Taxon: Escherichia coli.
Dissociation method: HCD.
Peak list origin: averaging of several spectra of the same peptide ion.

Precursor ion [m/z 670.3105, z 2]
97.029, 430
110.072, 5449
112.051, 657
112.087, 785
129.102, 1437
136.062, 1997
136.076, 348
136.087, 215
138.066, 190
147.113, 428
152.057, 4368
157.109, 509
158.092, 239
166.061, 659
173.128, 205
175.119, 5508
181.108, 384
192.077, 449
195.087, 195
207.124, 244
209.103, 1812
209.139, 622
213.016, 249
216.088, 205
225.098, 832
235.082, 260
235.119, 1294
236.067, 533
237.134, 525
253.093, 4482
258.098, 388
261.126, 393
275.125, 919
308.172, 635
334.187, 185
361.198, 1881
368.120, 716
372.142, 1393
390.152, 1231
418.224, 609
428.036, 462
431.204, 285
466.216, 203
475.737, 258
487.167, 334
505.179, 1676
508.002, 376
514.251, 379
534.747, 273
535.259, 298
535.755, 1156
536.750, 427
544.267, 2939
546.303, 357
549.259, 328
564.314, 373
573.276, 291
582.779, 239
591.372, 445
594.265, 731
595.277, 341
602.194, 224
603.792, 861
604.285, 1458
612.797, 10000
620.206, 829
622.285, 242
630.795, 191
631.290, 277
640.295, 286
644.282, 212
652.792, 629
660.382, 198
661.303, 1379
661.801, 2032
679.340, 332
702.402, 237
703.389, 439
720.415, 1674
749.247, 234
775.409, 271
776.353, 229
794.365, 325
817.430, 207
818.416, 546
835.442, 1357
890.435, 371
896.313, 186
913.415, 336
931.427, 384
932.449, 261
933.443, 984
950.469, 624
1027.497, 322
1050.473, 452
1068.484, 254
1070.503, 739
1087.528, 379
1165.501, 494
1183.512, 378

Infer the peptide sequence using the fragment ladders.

With a charge of 2+, the precursor at m/z 670.3105 amounts to 1338.606 Da as a neutral molecule.

The y series is read from the C-terminus and starts from water plus a proton (19.018):
y1 175.119: +156.101 = R
y(n) 591.372: +416.253 = a gap, not read here
y(n) 720.415: +129.043 = E
y(n) 835.442: +115.027 = D
y(n) 950.469: +115.027 = D
y(n) 1087.528: +137.059 = H
Difference between MH+ and the last y ion: 252.09 = a gap that may be D + H (this step gives no order)

b ladder, read from the N-terminal end, beginning with a proton (1.007):
b2 253.093: +252.086 = a gap that may be D + H (this step gives no order)
b3 390.152: +137.059 = H
b4 505.179: +115.027 = D
b5 620.206: +115.027 = D
b6 749.247: +129.041 = E
b7 896.313: +147.066 = F
b9 1165.501: +269.188 = a gap that may be L/I + R (this step gives no order)
MH+ less water exceeds the last b ion by 156.10, corresponding to R

Together the steps give (252.086 Da)HDDEF(269.188 Da)R, with each open stretch written as its mass.

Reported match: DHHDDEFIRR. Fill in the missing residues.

- DH: calculated 252.086, observed 252.086
- IR: calculated 269.185, observed 269.188
Its calculated mass is 1338.607 Da, and the precursor gives 1338.606.

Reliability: near certain, 99%
Peak identities: immonium H 110.07, immonium R-NH3 112.09, y1-H2O+ 157.11, y1-NH3+ 158.09, y1+ 175.12, a2+ 225.10, b2-H2O+ 235.08, b2+ 253.09, internal HH 275.13, internal HDD 368.12, b3-H2O+ 372.14, b3+ 390.15, y6++ 418.22, y7++ 475.74, b4-H2O+ 487.17, b4+ 505.18, y8-H2O++ 535.26, y8-NH3++ 535.76, y8++ 544.27, internal EFIR 546.30, y4+ 591.37, b5-H2O+ 602.19, y9-H2O++ 603.79, y9-NH3++ 604.29, y9++ 612.80, b5+ 620.21, precursor-H2O++ 661.30, precursor-NH3++ 661.80, y5-H2O+ 702.40, y5-NH3+ 703.39, y5+ 720.42, b6+ 749.25, y6-H2O+ 817.43, y6-NH3+ 818.42, y6+ 835.44, b7+ 896.31, y7-H2O+ 932.45, y7-NH3+ 933.44, y7+ 950.47, y8-NH3+ 1070.50, y8+ 1087.53, b9+ 1165.50